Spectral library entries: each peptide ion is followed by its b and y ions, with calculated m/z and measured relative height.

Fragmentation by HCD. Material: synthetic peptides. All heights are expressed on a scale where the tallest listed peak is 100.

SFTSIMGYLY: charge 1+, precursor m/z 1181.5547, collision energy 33
235.11	100	b2
295.17	32	y2
336.16	62	b3
423.19	37	b4
536.27	27	b5

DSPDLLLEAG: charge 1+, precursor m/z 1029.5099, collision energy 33
147.08	1	y2
203.07	6	b2
276.12	5	y3
300.12	21	b3
389.20	3	y4
415.15	46	b4
502.29	2	y5
528.23	100	b5
641.31	77	b6
754.40	22	b7
827.45	3	y8
883.44	11	b8
954.48	3	b9

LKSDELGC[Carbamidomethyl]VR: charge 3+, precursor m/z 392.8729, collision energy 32
175.12	14	y1
217.61	3	y3^2+
222.63	1	b4^2+
242.19	4	b2
246.12	1	y4^2+
274.19	14	y2
287.15	1	b5^2+
302.67	1	y5^2+
329.22	1	b3
434.22	16	y3
444.25	4	b4
491.24	100	y4
532.26	1	y9^2+
573.29	10	b5
604.32	8	y5
686.37	1	b6
733.37	1	y6
848.39	1	y7
935.43	1	y8

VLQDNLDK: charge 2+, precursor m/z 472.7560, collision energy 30
147.11	27	y1
213.16	35	b2
262.14	19	y2
341.22	4	b3
366.68	5	y6^2+
375.22	8	y3
423.22	11	y7^2+
489.27	30	y4
604.29	100	y5
732.35	51	y6
845.44	31	y7

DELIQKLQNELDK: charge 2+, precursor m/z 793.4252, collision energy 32
147.11	17	y1
245.08	97	b2
262.14	27	y2
358.16	100	b3
375.22	15	y3
471.24	21	b4
494.28	3	y8^2+
504.27	7	y4
541.80	1	b9^2+
558.31	6	y9^2+
599.30	5	b5
606.32	3	b10^2+
614.85	19	y10^2+
618.31	18	y5
671.39	23	y11^2+
727.40	6	b6
735.91	10	y12^2+
746.37	19	y6
840.48	11	b7
859.45	46	y7
968.54	7	b8
987.55	43	y8
1082.58	5	b9
1115.61	38	y9
1211.63	6	b10
1228.69	18	y10
1324.71	3	b11
1341.77	3	y11
1439.74	4	b12

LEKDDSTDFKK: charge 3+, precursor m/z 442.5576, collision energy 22
147.11	10	y1
211.64	15	y3^2+
243.13	28	b2
269.16	7	y4^2+
275.21	4	y2
301.15	6	b5^2+
319.68	12	y5^2+
344.66	7	b6^2+
363.20	32	y6^2+
371.23	1	b3
395.18	4	b7^2+
420.71	9	y7^2+
422.28	22	y3
452.70	13	b8^2+
478.22	11	y8^2+
486.26	5	b4
537.30	36	y4
542.27	100	y9^2+
590.28	4	b10^2+
601.28	19	b5
606.79	93	y10^2+
638.35	13	y5
688.31	8	b6
725.38	5	y6
789.36	1	b7
840.41	2	y7
904.39	7	b8
955.44	5	y8
1051.46	2	b9

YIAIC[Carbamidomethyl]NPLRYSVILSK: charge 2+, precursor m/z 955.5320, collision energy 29
147.11	27	y1
234.14	100	y2
277.15	39	b2
347.23	75	y3
348.19	59	b3
460.31	40	y4
551.30	11	b9^2+
559.38	6	y5
621.31	4	b5
632.83	4	b10^2+
646.41	5	y6
676.34	32	b11^2+
725.40	6	y12^2+
725.88	17	b12^2+
735.35	3	b6
781.94	18	y13^2+
782.42	20	b13^2+
809.48	7	y7
817.46	28	y14^2+
874.00	6	y15^2+
882.48	4	b15^2+
965.58	6	y8
1101.59	13	b9
1175.71	20	y10
1264.65	5	b10
1289.76	16	y11
1351.68	12	b11
1449.79	26	y12
1450.75	79	b12
1562.87	8	y13
1563.84	61	b13
1633.91	12	y14
1676.92	48	b14
1763.95	11	b15

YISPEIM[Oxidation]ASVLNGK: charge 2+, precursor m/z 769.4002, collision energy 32
147.11	10	y1
204.13	17	y2
277.15	52	b2
318.18	21	y3
364.19	21	b3
431.26	28	y4
474.76	8	y9^2+
530.33	8	y5
587.81	100	y11^2+
617.36	20	y6
631.33	38	y12^2+
688.40	34	y7
835.43	47	y8
948.52	29	y9
1077.56	15	y10
1174.61	31	y11
1261.65	40	y12